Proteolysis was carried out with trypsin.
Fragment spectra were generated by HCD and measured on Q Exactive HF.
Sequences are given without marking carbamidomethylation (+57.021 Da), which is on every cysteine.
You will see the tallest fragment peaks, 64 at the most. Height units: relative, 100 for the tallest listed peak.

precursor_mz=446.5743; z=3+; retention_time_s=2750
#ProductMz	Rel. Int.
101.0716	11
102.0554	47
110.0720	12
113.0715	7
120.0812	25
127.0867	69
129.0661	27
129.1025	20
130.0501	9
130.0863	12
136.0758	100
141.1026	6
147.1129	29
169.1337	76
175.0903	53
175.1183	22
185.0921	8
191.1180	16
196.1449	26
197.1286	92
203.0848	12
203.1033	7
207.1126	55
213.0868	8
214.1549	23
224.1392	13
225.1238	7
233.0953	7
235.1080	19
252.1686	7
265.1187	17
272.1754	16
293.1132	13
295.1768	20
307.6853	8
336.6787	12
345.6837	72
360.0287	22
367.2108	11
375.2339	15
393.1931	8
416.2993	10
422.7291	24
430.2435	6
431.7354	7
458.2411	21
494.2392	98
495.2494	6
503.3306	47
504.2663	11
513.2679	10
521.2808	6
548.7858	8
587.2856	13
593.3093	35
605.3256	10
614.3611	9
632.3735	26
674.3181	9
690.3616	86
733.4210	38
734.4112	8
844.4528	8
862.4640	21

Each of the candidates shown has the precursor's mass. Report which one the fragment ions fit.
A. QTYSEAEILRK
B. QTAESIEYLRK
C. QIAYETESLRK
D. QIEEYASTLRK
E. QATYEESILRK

QIAYETESLRK, choice C.

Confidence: 99%
Ions assigned:
101.07	a1
102.06	immonium E
129.10	y1-H2O
130.09	y1-NH3
136.08	immonium Y
147.11	y1
214.15	a2
224.14	b2-H2O
225.12	b2-NH3
252.17	y4++
295.18	b3-H2O
307.69	y5-H2O++
367.21	y6++
416.30	y3
422.73	y7-H2O++
431.74	y7++
458.24	b4-H2O
503.33	y4
504.27	y8-H2O++
513.27	y8++
548.79	y9++
587.29	b5-H2O
605.33	y10++
614.36	y5-H2O
632.37	y5
733.42	y6
844.45	y7-H2O
862.46	y7